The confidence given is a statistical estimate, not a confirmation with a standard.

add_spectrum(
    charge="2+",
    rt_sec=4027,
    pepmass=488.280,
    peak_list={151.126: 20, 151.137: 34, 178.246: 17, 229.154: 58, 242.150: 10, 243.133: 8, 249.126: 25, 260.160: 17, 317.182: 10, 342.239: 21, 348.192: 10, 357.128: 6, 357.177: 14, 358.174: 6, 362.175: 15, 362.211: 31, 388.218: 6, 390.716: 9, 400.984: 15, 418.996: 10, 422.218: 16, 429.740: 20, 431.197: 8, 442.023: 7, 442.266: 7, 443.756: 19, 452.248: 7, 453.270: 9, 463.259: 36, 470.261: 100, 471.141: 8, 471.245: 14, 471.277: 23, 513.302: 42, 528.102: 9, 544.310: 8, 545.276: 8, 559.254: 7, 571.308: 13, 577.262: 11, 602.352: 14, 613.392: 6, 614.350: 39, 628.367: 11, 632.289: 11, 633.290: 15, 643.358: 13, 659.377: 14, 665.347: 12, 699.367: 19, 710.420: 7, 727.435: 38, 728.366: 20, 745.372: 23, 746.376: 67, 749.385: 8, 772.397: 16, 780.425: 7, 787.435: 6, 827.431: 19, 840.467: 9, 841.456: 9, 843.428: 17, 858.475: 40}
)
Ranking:
1. ILTNATIMV (prob. 0.99)
PTMs: none
Chemical formula: C43H78N10O13S
Share of listed intensity explained: 25%
Cleavages seen: 6 of 8
Source protein: U4/U6 small nuclear ribonucleoprotein Prp31 (PRPF31, Q8WWY3)
Position in protein: 158-166
Species: Homo sapiens
Neutral mass: 974.545 Da
Residues the ladder does not order: T3-N4
Labelled peaks:
b(5): 513.30
b(8): 858.48
b(6): 614.35
b(7): 727.44
y(4): 463.26
y(3): 362.21
y(2): 249.13
b(8)-17: 841.46
b(8)-18: 840.47
y(7): 749.39
b(4): 442.27

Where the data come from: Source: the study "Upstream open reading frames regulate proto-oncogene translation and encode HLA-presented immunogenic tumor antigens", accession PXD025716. Sample from Homo sapiens. Conditions of this sample: material: CD34-enriched hematopoietic progenitor cells from mobilized blood; clinical group: benign (no hematological malignancy); extract: HLA class I peptides (W6/32 immunoaffinity); method: nano-LC-MS/MS, Orbitrap Fusion Lumos, CID, positive. The peptides under study were measured in the absence of a protease digestion step. Fragmentation technique: CID.